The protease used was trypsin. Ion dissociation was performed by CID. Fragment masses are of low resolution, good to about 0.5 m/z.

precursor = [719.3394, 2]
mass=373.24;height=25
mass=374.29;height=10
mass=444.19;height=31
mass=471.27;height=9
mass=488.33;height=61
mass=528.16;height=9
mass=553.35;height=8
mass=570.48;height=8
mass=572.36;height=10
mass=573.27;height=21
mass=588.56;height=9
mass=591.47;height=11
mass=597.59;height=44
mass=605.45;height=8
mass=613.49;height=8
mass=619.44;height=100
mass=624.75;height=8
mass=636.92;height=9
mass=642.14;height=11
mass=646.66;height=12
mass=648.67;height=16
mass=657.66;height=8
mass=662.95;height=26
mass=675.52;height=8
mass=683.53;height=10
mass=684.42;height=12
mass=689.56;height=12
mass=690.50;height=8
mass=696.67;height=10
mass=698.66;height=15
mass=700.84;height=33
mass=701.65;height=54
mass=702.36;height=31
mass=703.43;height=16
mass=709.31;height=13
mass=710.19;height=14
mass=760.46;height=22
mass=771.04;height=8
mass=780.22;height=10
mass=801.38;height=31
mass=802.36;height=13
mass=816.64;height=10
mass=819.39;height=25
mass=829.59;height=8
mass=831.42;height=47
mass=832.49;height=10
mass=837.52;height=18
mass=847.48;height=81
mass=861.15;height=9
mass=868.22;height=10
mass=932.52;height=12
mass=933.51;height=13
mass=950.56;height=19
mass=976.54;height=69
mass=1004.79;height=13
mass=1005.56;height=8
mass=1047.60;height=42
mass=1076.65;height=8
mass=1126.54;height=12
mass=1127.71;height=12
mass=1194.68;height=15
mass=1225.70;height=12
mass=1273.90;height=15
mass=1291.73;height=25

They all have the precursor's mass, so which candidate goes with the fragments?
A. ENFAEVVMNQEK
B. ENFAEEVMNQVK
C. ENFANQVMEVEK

B, namely ENFAEEVMNQVK. For the b and y ions, the match counts are 10 for A, 12 for B and 6 for C.

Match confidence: 99%
Annotated peaks: 619.44 (y5) | 847.48 (y7) | 976.54 (y8) | 488.33 (y4) | 1047.60 (y9) | 702.36 (b6-H2O) | 444.19 (b4-H2O) | 801.38 (b7-H2O) | 1291.73 (b11) | 373.24 (b3-H2O) | 819.39 (b7) | 573.27 (b5-H2O) | 950.56 (b8) | 703.43 (b6-H2O M+1) | 1194.68 (y10) | 933.51 (b8-NH3) | 932.52 (b8-H2O) | 829.59 (y7-H2O)